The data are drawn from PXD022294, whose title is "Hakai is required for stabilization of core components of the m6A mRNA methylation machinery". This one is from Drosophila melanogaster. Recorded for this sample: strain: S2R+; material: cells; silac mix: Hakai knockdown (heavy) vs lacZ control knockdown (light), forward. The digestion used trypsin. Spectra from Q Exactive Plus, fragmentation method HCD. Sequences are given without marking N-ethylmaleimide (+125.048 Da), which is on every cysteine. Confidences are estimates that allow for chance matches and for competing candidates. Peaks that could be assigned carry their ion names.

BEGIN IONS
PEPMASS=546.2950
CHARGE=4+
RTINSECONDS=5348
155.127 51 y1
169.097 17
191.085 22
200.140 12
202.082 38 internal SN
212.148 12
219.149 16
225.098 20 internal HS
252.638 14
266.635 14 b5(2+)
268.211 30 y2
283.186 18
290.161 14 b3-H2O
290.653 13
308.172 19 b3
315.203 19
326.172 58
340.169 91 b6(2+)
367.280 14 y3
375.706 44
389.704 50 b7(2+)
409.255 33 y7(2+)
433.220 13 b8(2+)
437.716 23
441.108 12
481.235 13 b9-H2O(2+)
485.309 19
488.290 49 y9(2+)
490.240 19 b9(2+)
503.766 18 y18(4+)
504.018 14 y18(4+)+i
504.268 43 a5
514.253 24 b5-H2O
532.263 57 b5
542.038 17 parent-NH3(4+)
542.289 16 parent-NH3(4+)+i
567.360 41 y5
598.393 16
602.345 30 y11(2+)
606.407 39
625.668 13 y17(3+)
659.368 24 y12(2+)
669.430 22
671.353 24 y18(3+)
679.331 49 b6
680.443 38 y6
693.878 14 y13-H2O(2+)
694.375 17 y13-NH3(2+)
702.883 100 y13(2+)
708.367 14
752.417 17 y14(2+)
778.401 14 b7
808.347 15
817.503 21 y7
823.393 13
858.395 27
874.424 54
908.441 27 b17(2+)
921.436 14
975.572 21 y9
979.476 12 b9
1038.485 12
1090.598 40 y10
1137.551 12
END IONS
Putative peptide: GLHSHFVSNIDGTHLAEVLK[+8.0142]
ID confidence: 0.99
Elemental formula: C91[13C]6H152N26[15N]2O29
Calculated monoisotopic mass: 2181.1422 Da
Error: +4.0 ppm
Explained intensity: 68%
From protein: Glucose-6-phosphate isomerase (Pgi, P52029)
Protein's organism: Drosophila melanogaster
Residues whose order the peaks leave open: G1-L2, S4-H5, G12-T13, A16-E17